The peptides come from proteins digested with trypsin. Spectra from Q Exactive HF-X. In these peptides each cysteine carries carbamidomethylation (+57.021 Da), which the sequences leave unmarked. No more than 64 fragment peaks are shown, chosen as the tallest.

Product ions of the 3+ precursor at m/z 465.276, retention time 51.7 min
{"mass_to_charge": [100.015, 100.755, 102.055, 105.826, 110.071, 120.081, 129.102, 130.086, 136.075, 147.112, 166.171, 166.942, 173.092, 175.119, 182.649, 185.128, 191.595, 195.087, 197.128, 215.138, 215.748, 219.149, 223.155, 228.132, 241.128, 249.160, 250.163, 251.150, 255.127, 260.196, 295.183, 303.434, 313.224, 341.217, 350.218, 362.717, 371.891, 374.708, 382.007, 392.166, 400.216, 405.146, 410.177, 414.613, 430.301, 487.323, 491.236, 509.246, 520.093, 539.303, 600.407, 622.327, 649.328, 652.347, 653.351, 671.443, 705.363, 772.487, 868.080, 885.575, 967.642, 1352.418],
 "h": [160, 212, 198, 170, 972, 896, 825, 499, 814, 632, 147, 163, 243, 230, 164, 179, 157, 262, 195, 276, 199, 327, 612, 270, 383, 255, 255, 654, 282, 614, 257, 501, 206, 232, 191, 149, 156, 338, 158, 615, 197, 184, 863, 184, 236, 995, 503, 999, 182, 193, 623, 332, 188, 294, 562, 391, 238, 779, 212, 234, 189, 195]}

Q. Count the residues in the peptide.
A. Its length is 14 residues.

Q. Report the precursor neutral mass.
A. By the relation M = (m/z − 1.00728) × 3, M is 1392.806 Da.

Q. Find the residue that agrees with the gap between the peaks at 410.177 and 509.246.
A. The observed gap, 99.069, agrees with the residue mass of valine (V), 99.068.

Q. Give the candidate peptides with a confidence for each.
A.
  HGNTVLTALGGILK, 0.99

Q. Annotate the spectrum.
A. {"H immonium": 110.071, "y(1)-H2O": 129.102, "y(1)-NH3": 130.086, "y(1)": 147.112, "int. TA": 173.092, "int. AL": 185.128, "b(2)": 195.087, "int. LT-H2O": 197.128, "int. LT": 215.138, "int. LGG": 228.132, "b(5)++": 255.127, "y(2)": 260.196, "int. LGGI": 341.217, "b(4)-H2O": 392.166, "b(4)": 410.177, "y(4)": 430.301, "y(5)": 487.323, "b(5)-H2O": 491.236, "b(5)": 509.246, "y(6)": 600.407, "b(6)": 622.327, "y(7)": 671.443, "b(7)-H2O": 705.363, "y(8)": 772.487, "y(9)": 885.575}

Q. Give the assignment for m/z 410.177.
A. m/z 410.177 corresponds to b(4), i.e. the first 4 residues (HGNT), charge 1+.

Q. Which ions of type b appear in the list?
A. b2, b4, b5 and b6.

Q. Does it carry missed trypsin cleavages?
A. None were missed.

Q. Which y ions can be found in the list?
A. y1, y2, y4, y5, y6, y7, y8 and y9.